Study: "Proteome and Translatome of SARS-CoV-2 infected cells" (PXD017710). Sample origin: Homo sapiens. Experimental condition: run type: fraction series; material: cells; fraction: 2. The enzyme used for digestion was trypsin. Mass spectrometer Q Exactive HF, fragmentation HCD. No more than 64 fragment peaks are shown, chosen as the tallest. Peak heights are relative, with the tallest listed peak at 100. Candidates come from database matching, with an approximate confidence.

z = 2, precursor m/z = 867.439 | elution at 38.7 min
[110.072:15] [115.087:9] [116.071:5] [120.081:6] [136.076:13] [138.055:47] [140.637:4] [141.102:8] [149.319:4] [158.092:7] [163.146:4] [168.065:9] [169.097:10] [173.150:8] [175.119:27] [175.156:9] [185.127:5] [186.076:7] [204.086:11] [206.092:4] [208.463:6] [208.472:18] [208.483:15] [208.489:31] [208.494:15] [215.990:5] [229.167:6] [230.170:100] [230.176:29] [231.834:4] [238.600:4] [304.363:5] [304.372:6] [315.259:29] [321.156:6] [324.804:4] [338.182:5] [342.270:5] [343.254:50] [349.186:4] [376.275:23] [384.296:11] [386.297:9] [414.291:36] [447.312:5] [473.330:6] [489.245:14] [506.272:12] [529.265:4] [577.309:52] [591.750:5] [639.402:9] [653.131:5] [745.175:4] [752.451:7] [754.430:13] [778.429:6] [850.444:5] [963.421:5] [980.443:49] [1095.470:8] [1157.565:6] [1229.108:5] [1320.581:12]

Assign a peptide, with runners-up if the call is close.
{"(tmt)-LAPQN(deam)GGSSDAPAYR": 0.99}

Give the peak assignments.
230.170 is intact tag, 577.309 is y5, 343.254 is b1, 980.443 is y10, 414.291 is b2, 315.259 is a1, 175.119 is y1, 489.245 is y4-NH3, 136.076 is imm Y, 754.430 is b5, 506.272 is y4, 1320.581 is y13, 169.097 is internal-AP, 639.402 is b4, 386.297 is a2, 1095.470 is y11, 141.102 is internal-AP-CO, 158.092 is y1-NH3, 321.156 is y2-NH3, 1157.565 is b10, 338.182 is y2, 963.421 is y10-NH3

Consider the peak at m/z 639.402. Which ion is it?
The signal at m/z 639.402 is annotated b4: the first 4 residues (LAPQ), charge 1+.

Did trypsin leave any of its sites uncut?
None present.

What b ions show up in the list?
b1, b2, b4, b5 and b10.